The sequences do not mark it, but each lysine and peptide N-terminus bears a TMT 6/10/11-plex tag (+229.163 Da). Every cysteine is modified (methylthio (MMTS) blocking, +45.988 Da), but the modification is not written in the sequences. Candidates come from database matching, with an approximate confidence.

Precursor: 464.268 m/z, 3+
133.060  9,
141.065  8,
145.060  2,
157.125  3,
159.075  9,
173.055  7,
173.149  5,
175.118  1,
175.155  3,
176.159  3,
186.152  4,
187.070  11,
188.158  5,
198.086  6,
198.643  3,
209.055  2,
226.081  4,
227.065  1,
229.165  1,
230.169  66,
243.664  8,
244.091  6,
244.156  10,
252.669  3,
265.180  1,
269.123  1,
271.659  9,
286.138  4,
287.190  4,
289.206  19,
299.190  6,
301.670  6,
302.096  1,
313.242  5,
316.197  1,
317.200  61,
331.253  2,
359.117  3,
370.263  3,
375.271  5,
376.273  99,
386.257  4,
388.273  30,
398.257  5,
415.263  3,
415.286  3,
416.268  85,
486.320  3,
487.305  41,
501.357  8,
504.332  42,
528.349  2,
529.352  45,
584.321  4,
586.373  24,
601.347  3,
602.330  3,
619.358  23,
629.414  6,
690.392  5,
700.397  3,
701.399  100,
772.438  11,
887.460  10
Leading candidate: SVLGDADQK
Conf.: 99%
Share of listed intensity explained: 85%
Bonds covered: 8 of 8
Protein: Alanine--tRNA ligase, cytoplasmic (Aars1, P50475)
Position in protein: 617-625
Taxon: Rattus norvegicus
Precursor neutral mass: 1389.782 Da
Stretches of unproven order: none
Identified fragments: 145.060 [int. GD-CO], 159.075 [int. DA-CO], 173.055 [int. GD], 187.070 [int. DA], 230.169 [intact tag], 244.091 [int. DQ], 244.156 [y2-NH3++], 252.669 [y2++], 286.138 [int. LGD], 289.206 [a1], 301.670 [y3-NH3++], 302.096 [int. DAD], 317.200 [b1], 359.117 [int. GDAD], 376.273 [y1], 388.273 [a2], 398.257 [b2-H2O], 416.268 [b2], 486.320 [y2-H2O], 487.305 [y2-NH3], 501.357 [a3], 504.332 [y2], 529.352 [b3], 586.373 [b4], 601.347 [y3-H2O], 602.330 [y3-NH3], 619.358 [y3], 690.392 [y4], 701.399 [b5], 772.438 [b6], 887.460 [b7]

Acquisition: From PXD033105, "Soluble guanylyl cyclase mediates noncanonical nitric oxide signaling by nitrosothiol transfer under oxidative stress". The study covers Mus musculus and Rattus norvegicus. The digestion used trypsin. Measured on Q Exactive HF.